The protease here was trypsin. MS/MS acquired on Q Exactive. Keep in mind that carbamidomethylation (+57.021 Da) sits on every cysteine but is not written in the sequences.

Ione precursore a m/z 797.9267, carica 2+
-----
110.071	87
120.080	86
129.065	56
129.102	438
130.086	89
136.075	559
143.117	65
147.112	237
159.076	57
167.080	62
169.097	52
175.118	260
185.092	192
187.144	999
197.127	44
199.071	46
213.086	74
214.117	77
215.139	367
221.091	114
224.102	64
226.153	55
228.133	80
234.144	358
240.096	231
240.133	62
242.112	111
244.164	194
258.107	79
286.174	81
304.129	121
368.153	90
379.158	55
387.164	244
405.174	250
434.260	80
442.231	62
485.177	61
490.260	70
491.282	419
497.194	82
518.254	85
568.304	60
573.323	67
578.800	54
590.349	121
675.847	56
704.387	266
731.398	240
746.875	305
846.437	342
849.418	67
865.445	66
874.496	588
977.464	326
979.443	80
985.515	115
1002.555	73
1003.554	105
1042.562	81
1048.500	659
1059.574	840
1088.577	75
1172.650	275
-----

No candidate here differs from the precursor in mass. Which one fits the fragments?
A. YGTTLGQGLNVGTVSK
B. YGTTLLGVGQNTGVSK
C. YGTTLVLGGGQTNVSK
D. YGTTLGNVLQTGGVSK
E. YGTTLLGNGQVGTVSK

A, that is, YGTTLGQGLNVGTVSK. Match counts for b and y ions: 11 for A, 6 for B, 5 for C, 6 for D and 8 for E.

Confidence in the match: 99%
Fragment matches:
187.144  TL-CO internal
1059.574  y(11)
874.496  y(9)
136.075  Imm-Y
129.102  y(1)-H2O
491.282  y(5)
215.139  TL internal
234.144  y(2)
1172.650  y(12)
704.387  y(7)
405.174  b(4)-H2O
147.112  y(1)
590.349  y(6)
304.129  b(3)-H2O
221.091  b(2)
130.086  y(1)-NH3
518.254  b(5)-H2O
434.260  y(4)
228.133  LN internal
214.117  NV internal
1002.555  y(10)
573.323  y(6)-NH3
159.076  GT internal
197.127  TL-H2O internal